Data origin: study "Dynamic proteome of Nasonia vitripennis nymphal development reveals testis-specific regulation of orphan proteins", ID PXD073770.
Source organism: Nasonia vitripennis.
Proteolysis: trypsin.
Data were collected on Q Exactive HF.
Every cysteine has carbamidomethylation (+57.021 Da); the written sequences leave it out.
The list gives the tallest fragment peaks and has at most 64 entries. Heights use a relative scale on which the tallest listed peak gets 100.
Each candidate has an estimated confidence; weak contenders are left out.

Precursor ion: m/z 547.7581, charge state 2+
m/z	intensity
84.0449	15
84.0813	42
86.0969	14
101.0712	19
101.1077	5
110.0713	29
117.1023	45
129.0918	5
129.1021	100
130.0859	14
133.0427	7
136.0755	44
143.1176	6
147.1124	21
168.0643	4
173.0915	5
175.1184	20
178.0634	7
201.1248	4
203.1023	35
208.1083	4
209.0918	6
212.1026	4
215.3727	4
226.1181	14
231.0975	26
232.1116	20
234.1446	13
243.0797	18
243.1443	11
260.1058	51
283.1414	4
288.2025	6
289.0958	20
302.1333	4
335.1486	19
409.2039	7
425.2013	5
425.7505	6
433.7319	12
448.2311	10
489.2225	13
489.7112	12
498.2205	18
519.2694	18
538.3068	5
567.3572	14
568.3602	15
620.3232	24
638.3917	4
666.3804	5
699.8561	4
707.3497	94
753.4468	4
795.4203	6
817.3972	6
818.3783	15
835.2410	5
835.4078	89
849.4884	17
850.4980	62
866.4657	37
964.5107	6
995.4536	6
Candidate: VCQSTAICR (confidence 99%)
Modified residues: only the fixed ones
Calculated monoisotopic mass: 1093.5008 Da
Error: +0.7 ppm
Bonds covered: 8 of 8
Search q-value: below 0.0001
Protein: glutathione transferase (100117248, A0A7M7H2A7)
Taxon: Nasonia vitripennis
Fragment annotation:
m/z 84.0449: immonium Q-NH3
m/z 86.0969: immonium L/I
m/z 101.0712: immonium Q
m/z 133.0427: immonium C(cam)
m/z 175.1184: y1
m/z 232.1116: a2
m/z 260.1058: b2
m/z 335.1486: y2
m/z 409.2039: y7-H2O++
m/z 448.2311: y3
m/z 489.7112: y8-NH3++
m/z 498.2205: y8++
m/z 519.2694: y4
m/z 620.3232: y5
m/z 707.3497: y6
m/z 817.3972: y7-H2O
m/z 818.3783: y7-NH3
m/z 835.4078: y7